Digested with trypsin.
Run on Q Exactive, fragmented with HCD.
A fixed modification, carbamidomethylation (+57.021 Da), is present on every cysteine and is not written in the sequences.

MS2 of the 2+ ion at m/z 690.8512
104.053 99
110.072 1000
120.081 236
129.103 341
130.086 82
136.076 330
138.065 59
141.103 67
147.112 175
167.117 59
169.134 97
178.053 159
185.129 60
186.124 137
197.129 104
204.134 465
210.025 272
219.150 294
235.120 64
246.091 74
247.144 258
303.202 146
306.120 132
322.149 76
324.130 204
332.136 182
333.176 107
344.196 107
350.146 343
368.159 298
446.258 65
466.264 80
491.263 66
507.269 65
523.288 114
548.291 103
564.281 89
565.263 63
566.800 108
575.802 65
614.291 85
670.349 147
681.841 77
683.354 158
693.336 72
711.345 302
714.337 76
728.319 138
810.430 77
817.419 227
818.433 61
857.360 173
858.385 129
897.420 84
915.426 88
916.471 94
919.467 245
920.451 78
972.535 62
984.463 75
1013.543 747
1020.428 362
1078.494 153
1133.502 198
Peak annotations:
  147.112 y1
  204.134 y2
  303.202 y3
  466.264 y4
  523.288 y5
  670.349 y6
  817.419 y7
  1013.543 y9
  507.269 y9^2
  575.802 y10^2
  368.159 b3
  564.281 b5
  711.345 b6
  915.426 b8
  1078.494 b9
  129.103 y1-H2O
  130.086 y1-NH3
  186.124 y2-H2O
  350.146 b3-H2O
  693.336 b6-H2O
  897.420 b8-H2O
  683.354 a6
  681.841 precursor-H2O^2
  169.134 PV-CO internal
  197.129 PV internal
  235.120 HP internal
  344.196 PVF internal
  491.263 PVFF internal
  110.072 imm. H
  120.081 imm. F
  136.076 imm. Y
Peptide call: ETHPVFFGYVGK
ID confidence: confident, 99%
Modified residues: none; Molecular formula: C67H93N15O17; Matched intensity: 60%; Bond coverage: 9 of 11; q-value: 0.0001
Probably mixed in: VFIYEYSESSR [z=2] - b2 247.144, y6 728.319, y7 857.360, y8 1020.428, y9 1133.502